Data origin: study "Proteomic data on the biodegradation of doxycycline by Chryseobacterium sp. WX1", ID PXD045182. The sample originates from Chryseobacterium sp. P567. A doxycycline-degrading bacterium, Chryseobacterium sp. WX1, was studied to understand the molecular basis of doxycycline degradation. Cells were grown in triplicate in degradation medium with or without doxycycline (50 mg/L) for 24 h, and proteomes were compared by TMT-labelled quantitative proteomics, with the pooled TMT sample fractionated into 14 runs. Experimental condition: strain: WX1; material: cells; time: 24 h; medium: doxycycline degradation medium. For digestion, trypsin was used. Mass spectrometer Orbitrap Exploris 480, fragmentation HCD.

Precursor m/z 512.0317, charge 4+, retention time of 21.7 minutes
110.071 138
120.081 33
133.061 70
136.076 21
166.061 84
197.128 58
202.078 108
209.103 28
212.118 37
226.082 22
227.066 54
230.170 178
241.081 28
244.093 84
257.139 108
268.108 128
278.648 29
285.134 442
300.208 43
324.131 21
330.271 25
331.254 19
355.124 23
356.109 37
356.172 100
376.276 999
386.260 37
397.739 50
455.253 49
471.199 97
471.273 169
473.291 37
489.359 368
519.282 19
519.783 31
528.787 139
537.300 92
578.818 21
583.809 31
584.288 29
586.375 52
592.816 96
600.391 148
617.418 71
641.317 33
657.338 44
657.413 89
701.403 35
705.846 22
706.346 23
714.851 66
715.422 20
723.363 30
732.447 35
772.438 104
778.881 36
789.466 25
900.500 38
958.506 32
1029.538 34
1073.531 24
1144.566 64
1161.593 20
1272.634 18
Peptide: FHADIK[TMT6plex]DQEDQIK[TMT6plex]
Confidence: almost certain
Other possibilities: none in contention
Measured neutral mass: 2044.098 Da
Annotation: 110.071 H immonium, 120.081 F immonium, 209.103 int. HA, 230.170 tag ion, 244.093 int. DQ, 257.139 a2, 285.134 b2, 324.131 int. HAD, 356.172 b3, 376.276 y1, 471.199 b4, 471.273 b6^2, 473.291 int. K[TMT6plex]D, 489.359 y2, 519.783 b7-H2O^2, 528.787 b7^2, 583.809 b8-H2O^2, 584.288 b5, 586.375 int. DIK[TMT6plex], 592.816 b8^2, 600.391 y3-NH3, 617.418 y3, 657.338 b9^2, 657.413 int. ADIK[TMT6plex], 701.403 int. DIK[TMT6plex]D, 705.846 b10-H2O^2, 706.346 b10-H2O^2 isotope, 714.851 b10^2, 715.422 y4-NH3, 732.447 y4, 778.881 b11^2